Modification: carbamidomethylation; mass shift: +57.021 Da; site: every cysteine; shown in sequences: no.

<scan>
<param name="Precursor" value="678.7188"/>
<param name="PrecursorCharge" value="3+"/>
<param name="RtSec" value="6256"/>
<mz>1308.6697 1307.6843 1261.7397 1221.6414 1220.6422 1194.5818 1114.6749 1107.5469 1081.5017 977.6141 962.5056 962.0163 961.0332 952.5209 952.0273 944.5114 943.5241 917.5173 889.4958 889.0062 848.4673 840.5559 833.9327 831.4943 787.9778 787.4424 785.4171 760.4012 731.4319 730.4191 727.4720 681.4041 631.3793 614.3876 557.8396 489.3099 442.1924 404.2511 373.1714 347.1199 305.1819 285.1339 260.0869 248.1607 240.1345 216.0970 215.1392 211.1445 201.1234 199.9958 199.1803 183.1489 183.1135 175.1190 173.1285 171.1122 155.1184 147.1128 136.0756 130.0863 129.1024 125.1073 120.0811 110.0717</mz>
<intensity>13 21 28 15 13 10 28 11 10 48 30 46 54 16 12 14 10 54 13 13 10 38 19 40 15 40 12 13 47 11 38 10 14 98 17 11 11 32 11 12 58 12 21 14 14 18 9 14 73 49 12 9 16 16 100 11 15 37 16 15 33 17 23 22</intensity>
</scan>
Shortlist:
* LSGDSLTVFHHILPLVGTK (confidence 99%)
Modified residues: none; Theoretical neutral mass: 2033.1310 Da; Precursor error: +1.8 ppm; Share of listed intensity explained: 73%; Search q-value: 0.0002; Measured neutral mass: 2033.135 Da
Peak labels:
ion	m/z
imm(H)	110.0717
imm(F)	120.0811
y1-H2O	129.1024
y1-NH3	130.0863
y1	147.1128
a2	173.1285
b2-H2O	183.1135
int LP-CO	183.1489
b2	201.1234
int LP	211.1445
int LT	215.1392
b3-H2O	240.1345
y2	248.1607
int SGD	260.0869
int FH	285.1339
y3	305.1819
int SGDS	347.1199
b4	373.1714
y4	404.2511
b5-H2O	442.1924
y9++	489.3099
y10++	557.8396
y6	614.3876
y11++	631.3793
y7	727.4720
y13++	731.4319
y14++	787.9778
y15++	831.4943
y8	840.5559
y16++	889.0062
y17++	917.5173
b18++	944.5114
y18-H2O++	952.0273
y18-NH3++	952.5209
y18++	961.0332
y9	977.6141
y10	1114.6749
b11	1194.5818
y11	1261.7397
b12	1307.6843

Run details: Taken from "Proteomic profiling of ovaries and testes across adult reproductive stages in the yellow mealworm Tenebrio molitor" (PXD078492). Sample species: Tenebrio molitor. The proteins had been digested by trypsin. For these measurements the instrument was Q Exactive HF and fragmentation was done by HCD.